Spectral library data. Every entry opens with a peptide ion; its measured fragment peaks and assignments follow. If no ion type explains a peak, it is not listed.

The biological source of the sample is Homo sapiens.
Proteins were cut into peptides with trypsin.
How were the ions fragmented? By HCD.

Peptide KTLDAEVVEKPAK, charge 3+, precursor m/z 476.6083
- 129.103 818 (y1-H2O)
- 130.087 148 (y1-NH3)
- 141.102 46 (int(PA-CO))
- 147.113 246 (y1)
- 159.077 40 (int(DA-CO))
- 169.097 82 (int(PA))
- 171.150 98 (int(VV-CO))
- 187.072 67 (int(DA))
- 187.144 267 (int(TL-CO))
- 197.129 48 (int(TL-H2O))
- 199.145 62 (int(VV))
- 201.087 77 (int(AE))
- 201.124 92 (y2-NH3)
- 213.124 34 (b2-NH3)
- 215.139 75 (int(TL))
- 218.150 108 (y2)
- 226.154 52 (int(KP))
- 229.119 136 (int(LD))
- 240.134 195 (int(EK-H2O))
- 258.145 62 (int(EK))
- 297.192 199 (y3-H2O)
- 300.156 71 (int(LDA))
- 312.153 46 (int(TLD-H2O))
- 315.203 999 (y3)
- 316.114 110 (int(DAE))
- 330.166 90 (int(TLD))
- 336.208 35 (y6²⁺)
- 343.235 41 (b3)
- 401.203 51 (int(TLDA))
- 415.183 65 (int(DAEV))
- 425.288 86 (y4-H2O)
- 426.235 49 (int(EKPA))
- 429.199 67 (int(LDAE))
- 440.252 54 (b4-H2O)
- 441.237 48 (b4-NH3)
- 443.298 286 (y4)
- 458.263 80 (b4)
- 511.287 45 (b5-H2O)
- 529.299 118 (b5)
- 554.332 152 (y5-H2O)
- 572.341 297 (y5)
- 640.330 107 (b6-H2O)
- 658.341 316 (b6)
- 671.409 360 (y6)
- 739.397 47 (b7-H2O)
- 740.391 59 (b7-NH3)
- 757.412 126 (b7)
- 770.480 142 (y7)
Probability correct: 0.99

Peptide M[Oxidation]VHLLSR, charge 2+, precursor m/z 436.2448
- 110.072 588 (imm H)
- 112.088 68 (imm R-NH3)
- 157.109 77 (y1-H2O)
- 158.093 131 (y1-NH3)
- 175.119 527 (y1)
- 183.113 141 (b2-CH4SO)
- 201.123 111 (int(LS))
- 219.116 594 (a2)
- 223.155 163 (int(HL-CO))
- 237.135 75 (int(VH))
- 245.125 126 (y2-NH3)
- 251.151 303 (int(HL))
- 262.151 183 (y2)
- 313.193 596 (y5²⁺)
- 320.172 195 (b3-CH4SO)
- 366.160 79 (b3-H2O)
- 375.235 700 (y3)
- 384.169 139 (b3)
- 404.246 123 (precursor-CH4SO²⁺)
- 433.257 79 (b4-CH4SO)
- 488.319 999 (y4)
- 608.353 63 (y5-NH3)
- 625.379 939 (y5)
- 724.449 87 (y6)
Probability correct: 0.99

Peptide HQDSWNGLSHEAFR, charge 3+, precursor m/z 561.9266
- 110.072 999 (imm H)
- 159.092 119 (imm W)
- 175.119 242 (y1)
- 201.124 67 (int(LS))
- 248.115 114 (b2-H2O)
- 249.098 243 (b2-NH3)
- 266.126 324 (b2)
- 322.188 69 (y2)
- 330.166 147 (y5²⁺)
- 338.184 55 (int(LSH))
- 373.682 59 (y6²⁺)
- 393.225 373 (y3)
- 468.184 145 (b4)
- 522.267 399 (y4)
- 654.263 58 (b5)
- 659.327 446 (y5)
- 709.831 119 (y12²⁺)
- 746.357 805 (y6)
- 825.321 335 (b7)
- 859.441 58 (y7)
- 916.461 152 (y8)
- 1030.495 64 (y9)
Probability correct: 0.99

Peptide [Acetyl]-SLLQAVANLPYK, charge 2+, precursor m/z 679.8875
- 129.102 120 (y1-H2O)
- 130.086 69 (y1-NH3)
- 136.076 138 (imm Y)
- 147.113 100 (y1)
- 171.113 42 (int(AV))
- 183.150 47 (int(LP-CO))
- 186.088 65 (int(AN))
- 200.104 56 (int(QA))
- 211.145 42 (int(LP))
- 215.139 687 (a2)
- 225.123 631 (b2-H2O)
- 233.128 122 (int(PY-CO))
- 242.150 192 (int(LQ))
- 243.134 451 (b2)
- 261.123 103 (int(PY))
- 285.156 112 (int(VAN))
- 299.171 97 (int(QAV))
- 310.175 115 (y2)
- 313.187 109 (int(LQA))
- 338.207 144 (b3-H2O)
- 355.234 41 (int(LLQ))
- 356.192 126 (int(AVAN))
- 356.218 47 (b3)
- 370.210 45 (int(QAVA))
- 389.219 78 (y3-H2O)
- 407.228 999 (y3)
- 466.266 59 (b4-H2O)
- 520.310 174 (y4)
- 537.305 73 (b5-H2O)
- 555.311 125 (b5)
- 617.331 55 (y5-NH3)
- 634.354 120 (y5)
- 705.394 300 (y6)
- 804.460 276 (y7)
- 875.497 506 (y8)
- 934.542 43 (b9-H2O)
- 952.546 113 (b9)
- 986.527 169 (y9-NH3)
- 1003.553 130 (y9)
- 1116.640 93 (y10)
Probability correct: 0.99

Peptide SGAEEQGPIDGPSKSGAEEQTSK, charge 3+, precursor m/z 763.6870
- 101.071 245 (imm Q)
- 102.055 133 (imm E)
- 117.066 113 (a2)
- 127.086 129 (int(GP-CO))
- 129.066 91 (int(GA))
- 129.102 237 (y1-H2O)
- 145.061 473 (b2)
- 147.113 92 (y1)
- 155.081 166 (int(GP))
- 173.092 115 (int(AE-CO))
- 201.087 342 (int(AE))
- 216.097 561 (b3)
- 229.118 82 (int(ID))
- 234.144 111 (y2)
- 240.097 103 (int(EQ-H2O))
- 241.081 120 (int(EE-H2O))
- 258.108 198 (int(EQ))
- 259.092 110 (int(EE))
- 270.108 153 (int(DGP))
- 317.144 118 (a4)
- 327.129 234 (b4-H2O)
- 345.140 327 (b4)
- 383.192 102 (int(GPID))
- 456.170 135 (b5-H2O)
- 474.181 181 (b5)
- 584.231 87 (b6-H2O)
- 653.316 441 (y13²⁺)
- 710.829 235 (y14²⁺)
- 815.898 304 (y16²⁺)
- 835.404 93 (y17-H2O²⁺)
- 844.409 999 (y17²⁺)
- 849.394 122 (y8)
- 899.926 303 (y18-NH3²⁺)
- 908.438 275 (y18²⁺)
- 936.422 161 (y9)
- 963.949 93 (y19-H2O²⁺)
- 972.960 313 (y19²⁺)
- 1037.481 127 (y20²⁺)
- 1121.471 122 (b12-NH3)
- 1305.623 111 (y13)
Probability correct: 0.99